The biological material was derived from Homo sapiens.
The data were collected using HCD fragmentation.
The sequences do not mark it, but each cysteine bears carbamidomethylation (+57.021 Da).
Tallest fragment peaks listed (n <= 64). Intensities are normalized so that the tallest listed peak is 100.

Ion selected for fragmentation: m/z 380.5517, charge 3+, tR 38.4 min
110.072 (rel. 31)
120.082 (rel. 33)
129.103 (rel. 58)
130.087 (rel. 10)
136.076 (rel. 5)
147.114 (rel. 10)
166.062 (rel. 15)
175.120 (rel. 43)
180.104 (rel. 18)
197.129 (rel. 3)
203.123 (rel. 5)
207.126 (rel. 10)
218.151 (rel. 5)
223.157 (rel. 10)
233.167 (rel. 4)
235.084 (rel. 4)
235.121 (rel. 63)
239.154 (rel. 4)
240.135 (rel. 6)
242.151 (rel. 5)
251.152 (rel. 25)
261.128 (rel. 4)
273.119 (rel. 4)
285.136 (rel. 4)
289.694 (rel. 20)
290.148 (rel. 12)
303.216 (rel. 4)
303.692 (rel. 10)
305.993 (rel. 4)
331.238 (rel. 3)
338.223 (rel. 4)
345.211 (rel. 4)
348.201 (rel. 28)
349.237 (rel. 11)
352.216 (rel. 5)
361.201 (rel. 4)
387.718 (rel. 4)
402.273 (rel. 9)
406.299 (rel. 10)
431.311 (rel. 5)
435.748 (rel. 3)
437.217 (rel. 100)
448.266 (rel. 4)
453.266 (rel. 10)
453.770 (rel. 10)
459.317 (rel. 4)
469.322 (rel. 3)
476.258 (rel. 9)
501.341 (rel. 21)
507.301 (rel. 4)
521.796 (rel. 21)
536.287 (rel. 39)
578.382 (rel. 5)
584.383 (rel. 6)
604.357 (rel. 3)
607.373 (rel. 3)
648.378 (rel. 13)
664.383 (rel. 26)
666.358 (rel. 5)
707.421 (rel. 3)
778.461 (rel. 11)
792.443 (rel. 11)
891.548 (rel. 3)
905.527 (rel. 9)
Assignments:
ion	m/z
y1	175.120
y2	290.148
y3	437.217
y4	536.287
y5	664.383
y6	792.443
y7	905.527
y7++	453.266
y8++	521.796
b2	235.121
b3	348.201
b5	604.357
b6++	352.216
y2-NH3	273.119
y6-H2O++	387.718
a2	207.126
int(HL-CO)	223.157
int(LQ)	242.151
int(HL)	251.152
imm. H	110.072
imm. F	120.082
y7++ M+1	453.770
Candidates:
1. PHLQKVFDR (99%)
Chemical formula: C52H82N16O13 | Calculated mass: 1138.6247 Da | Mass error: +7.5 ppm | Explained intensity: 60% | Backbone bonds with an ion: 8 of 8 | Stretches of unproven order: none